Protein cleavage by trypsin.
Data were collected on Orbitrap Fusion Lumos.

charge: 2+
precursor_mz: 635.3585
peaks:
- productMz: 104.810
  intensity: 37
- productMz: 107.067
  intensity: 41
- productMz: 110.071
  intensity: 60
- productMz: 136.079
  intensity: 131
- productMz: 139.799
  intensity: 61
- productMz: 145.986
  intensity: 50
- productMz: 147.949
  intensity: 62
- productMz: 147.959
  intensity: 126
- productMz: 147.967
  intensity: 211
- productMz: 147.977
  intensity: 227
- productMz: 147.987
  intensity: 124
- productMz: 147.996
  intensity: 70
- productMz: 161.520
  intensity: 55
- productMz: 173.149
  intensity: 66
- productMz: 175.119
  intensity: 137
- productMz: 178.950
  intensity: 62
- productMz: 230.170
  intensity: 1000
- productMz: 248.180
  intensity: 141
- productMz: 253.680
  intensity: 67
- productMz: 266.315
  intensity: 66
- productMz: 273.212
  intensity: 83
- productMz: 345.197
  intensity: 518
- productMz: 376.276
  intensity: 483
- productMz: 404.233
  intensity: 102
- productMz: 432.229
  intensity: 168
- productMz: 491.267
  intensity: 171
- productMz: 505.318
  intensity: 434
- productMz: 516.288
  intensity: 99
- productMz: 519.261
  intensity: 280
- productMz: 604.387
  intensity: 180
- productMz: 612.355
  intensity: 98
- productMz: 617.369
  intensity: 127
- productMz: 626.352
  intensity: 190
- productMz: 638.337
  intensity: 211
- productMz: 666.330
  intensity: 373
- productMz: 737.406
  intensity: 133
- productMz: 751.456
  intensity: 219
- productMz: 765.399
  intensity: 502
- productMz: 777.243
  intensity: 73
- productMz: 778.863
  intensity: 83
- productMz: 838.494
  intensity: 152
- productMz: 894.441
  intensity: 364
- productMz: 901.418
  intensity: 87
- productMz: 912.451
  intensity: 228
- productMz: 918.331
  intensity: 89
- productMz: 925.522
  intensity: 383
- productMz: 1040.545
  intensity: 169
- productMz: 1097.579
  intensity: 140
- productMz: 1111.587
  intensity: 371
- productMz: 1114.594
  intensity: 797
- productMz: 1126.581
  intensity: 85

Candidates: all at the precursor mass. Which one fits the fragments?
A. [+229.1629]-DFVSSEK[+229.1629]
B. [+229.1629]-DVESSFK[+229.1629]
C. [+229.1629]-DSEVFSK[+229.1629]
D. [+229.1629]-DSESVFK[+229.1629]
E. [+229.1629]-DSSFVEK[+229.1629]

Candidate E. b and y ions with a match: 6 for A, 4 for B, 6 for C, 6 for D and 12 for E.

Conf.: very strong
Ions assigned:
230.170: intact tag
345.197: b(1)
765.399: b(5)
376.276: y(1)
505.318: y(2)
925.522: y(6)
666.330: b(4)
894.441: b(6)
519.261: b(3)
751.456: y(4)
638.337: a(4)
626.352: p-H2O²⁺
604.387: y(3)
491.267: a(3)
432.229: b(2)
838.494: y(5)
737.406: a(5)
404.233: a(2)